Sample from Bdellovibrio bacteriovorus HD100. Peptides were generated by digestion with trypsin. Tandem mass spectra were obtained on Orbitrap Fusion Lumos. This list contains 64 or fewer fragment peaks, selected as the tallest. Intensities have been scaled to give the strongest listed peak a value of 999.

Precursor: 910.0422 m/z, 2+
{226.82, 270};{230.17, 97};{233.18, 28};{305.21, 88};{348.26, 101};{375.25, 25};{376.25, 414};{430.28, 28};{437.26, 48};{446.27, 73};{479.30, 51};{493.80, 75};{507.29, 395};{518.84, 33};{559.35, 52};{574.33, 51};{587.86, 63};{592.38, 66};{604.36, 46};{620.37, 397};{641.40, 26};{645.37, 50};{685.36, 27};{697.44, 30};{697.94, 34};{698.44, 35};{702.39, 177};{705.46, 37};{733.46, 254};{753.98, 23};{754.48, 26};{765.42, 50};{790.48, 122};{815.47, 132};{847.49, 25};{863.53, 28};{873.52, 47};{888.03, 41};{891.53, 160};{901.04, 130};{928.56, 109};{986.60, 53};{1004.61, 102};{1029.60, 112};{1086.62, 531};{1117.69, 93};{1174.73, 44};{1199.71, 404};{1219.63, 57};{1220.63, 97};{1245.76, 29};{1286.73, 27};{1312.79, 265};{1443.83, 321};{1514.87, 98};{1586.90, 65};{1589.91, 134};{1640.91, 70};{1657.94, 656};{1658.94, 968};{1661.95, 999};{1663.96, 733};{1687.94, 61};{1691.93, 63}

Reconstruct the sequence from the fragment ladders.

Precursor at m/z 910.0422 and 2+, hence neutral mass 1818.070 Da.

In the y series, reading runs from the C-terminus and begins at water plus a proton (19.018):
y ion 430.28: +411.26 = an open gap
y ion 574.33: +144.05 = tentatively G + S, order unknown
y ion 645.37: +71.04 = A
y ion 702.39: +57.02 = G
y ion 815.47: +113.08 = L/I
y ion 928.56: +113.09 = L/I
y ion 1029.60: +101.04 = T
y ion 1086.62: +57.02 = G
y ion 1199.71: +113.09 = L/I
y ion 1312.79: +113.08 = L/I
y ion 1443.83: +131.04 = M
Last y ion to MH+: 375.25 = A with the terminal +304.21

b fragments, read from the N-terminus, starting with one proton (1.007):
b1 376.25: +375.24 = A with the terminal +304.21
b2 507.29: +131.04 = M
b3 620.37: +113.08 = L/I
b4 733.46: +113.09 = L/I
b5 790.48: +57.02 = G
b6 891.53: +101.05 = T
b7 1004.61: +113.08 = L/I
b8 1117.69: +113.08 = L/I
b9 1174.73: +57.04 = G
b10 1245.76: +71.03 = A

Combined: [TMTpro]-AMLLGTLLGA[gap 144.05][gap 411.26]. These steps give only the mass of each gap. I and L are not distinguished.

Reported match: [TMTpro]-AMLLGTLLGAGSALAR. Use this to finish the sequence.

144.05 = GS (calculated 144.053)
411.26 = ALAR (calculated 411.259)
Peptide mass: 1818.072 Da (calculated).

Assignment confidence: 0.99
Peak labels: 305.21 cleaved tag; 348.26 a1; 376.25 b1; 430.28 y4; 479.30 a2; 507.29 b2; 574.33 y6; 592.38 a3; 620.37 b3; 645.37 y7; 685.36 y8-NH3; 702.39 y8; 705.46 a4; 733.46 b4; 790.48 b5; 815.47 y9; 863.53 a6; 873.52 b6-H2O; 891.53 b6; 901.04 parent-H2O 2+; 928.56 y10; 986.60 b7-H2O; 1004.61 b7; 1029.60 y11; 1086.62 y12; 1117.69 b8; 1174.73 b9; 1199.71 y13; 1245.76 b10; 1312.79 y14; 1443.83 y15